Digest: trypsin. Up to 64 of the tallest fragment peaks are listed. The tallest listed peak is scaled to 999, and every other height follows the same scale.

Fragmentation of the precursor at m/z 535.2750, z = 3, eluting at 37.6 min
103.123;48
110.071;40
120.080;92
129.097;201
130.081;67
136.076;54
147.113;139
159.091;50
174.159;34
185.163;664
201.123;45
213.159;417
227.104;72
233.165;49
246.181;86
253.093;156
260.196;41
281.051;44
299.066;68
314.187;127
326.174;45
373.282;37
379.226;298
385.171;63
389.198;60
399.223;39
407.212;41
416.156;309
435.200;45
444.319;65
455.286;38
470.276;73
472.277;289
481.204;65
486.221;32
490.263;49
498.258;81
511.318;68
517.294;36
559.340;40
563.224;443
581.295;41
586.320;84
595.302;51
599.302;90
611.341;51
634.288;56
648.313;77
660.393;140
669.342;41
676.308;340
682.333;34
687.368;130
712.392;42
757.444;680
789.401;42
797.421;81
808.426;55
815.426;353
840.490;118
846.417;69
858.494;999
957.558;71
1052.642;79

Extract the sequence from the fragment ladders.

Precursor at m/z 535.2750 and 3+, hence neutral mass 1602.803 Da.

y series, read from the C-terminus, beginning at water plus a proton (19.018):
y1 147.113: +128.095 = K
y2 246.181: +99.068 = V
y4 472.277: +226.096 = a mass that would fit E + P
y5 586.320: +114.043 = N
y6 687.368: +101.048 = T
y? 815.426: +128.058 = a mass that would fit Q, or A + G
Gap between the last y ion and the whole peptide (MH+): 788.38 = unidentified residues

Reading the b ions from the N-terminus, with a proton (1.007) as the start:
b2 253.093: +252.086 = a mass that would fit D + H
b3 416.156: +163.063 = Y
b4 563.224: +147.068 = F
b5 676.308: +113.084 = L/I
b6 789.401: +113.093 = L/I
b7 846.417: +57.016 = G

Joining the ladders at b 846.417 and y 687.368: 71.03 = A

From these steps alone: <252.086>YFLLGATN<226.096>VK. L is written for L/I.

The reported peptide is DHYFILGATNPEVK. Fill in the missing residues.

- DH: calculated 252.086, observed 252.086
- PE: calculated 226.095, observed 226.096
Calculated mass 1602.804 Da; observed 1602.803 Da.

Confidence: 0.99
Ions assigned:
110.071  Imm-H
120.080  Imm-F
136.076  Imm-Y
147.113  y1
246.181  y2
253.093  b2
416.156  b3
472.277  y4
563.224  b4
586.320  y5
648.313  a5
676.308  b5
687.368  y6
789.401  b6
797.421  y8-H2O
815.426  y8
846.417  b7
Probably co-isolated: LVTPTDALLK (2+, m/z 535.83): b2 213.159, y2 260.196, y3 373.282, y4 444.319, y6 660.393, y7 757.444, y8 858.494, y9 957.558